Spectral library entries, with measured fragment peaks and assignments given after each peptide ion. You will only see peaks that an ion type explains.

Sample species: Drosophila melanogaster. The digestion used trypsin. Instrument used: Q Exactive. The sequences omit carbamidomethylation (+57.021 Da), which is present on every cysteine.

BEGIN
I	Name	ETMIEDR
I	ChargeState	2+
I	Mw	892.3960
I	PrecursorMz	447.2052
#1 m/z: 74.0607, rel: 0.11, label: immonium T
#2 m/z: 84.0448, rel: 0.17, label: immonium E-H2O
#3 m/z: 86.0969, rel: 1.00, label: immonium L/I
#4 m/z: 102.0552, rel: 0.21, label: a1
#5 m/z: 104.0531, rel: 0.69, label: immonium M
#6 m/z: 158.0930, rel: 0.05, label: y1-NH3
#7 m/z: 175.1189, rel: 0.52, label: y1
#8 m/z: 203.1027, rel: 0.15, label: a2
#9 m/z: 213.0864, rel: 0.18, label: b2-H2O
#10 m/z: 231.0975, rel: 0.10, label: b2
#11 m/z: 290.1454, rel: 0.34, label: y2
#12 m/z: 344.1272, rel: 0.11, label: b3-H2O
#13 m/z: 401.1799, rel: 0.09, label: y3-H2O
#14 m/z: 419.1881, rel: 0.83, label: y3
#15 m/z: 532.2722, rel: 0.67, label: y4
#16 m/z: 663.3124, rel: 0.41, label: y5
END
Est. probability: 99%

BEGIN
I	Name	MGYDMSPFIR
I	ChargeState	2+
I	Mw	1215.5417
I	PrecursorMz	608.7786
#1 m/z: 86.0969, rel: 0.94, label: immonium L/I
#2 m/z: 104.0531, rel: 0.77, label: immonium M
#3 m/z: 120.0809, rel: 0.18, label: immonium F
#4 m/z: 136.0756, rel: 1.00, label: immonium Y
#5 m/z: 161.0744, rel: 0.10, label: a2
#6 m/z: 175.1194, rel: 0.34, label: y1
#7 m/z: 189.0692, rel: 0.28, label: b2
#8 m/z: 532.3235, rel: 0.44, label: y4
#9 m/z: 619.3574, rel: 0.48, label: y5
#10 m/z: 750.3950, rel: 0.47, label: y6
#11 m/z: 865.4218, rel: 0.64, label: y7
#12 m/z: 1028.4803, rel: 0.15, label: y8
#13 m/z: 1085.5046, rel: 0.53, label: y9
END
Est. probability: 99%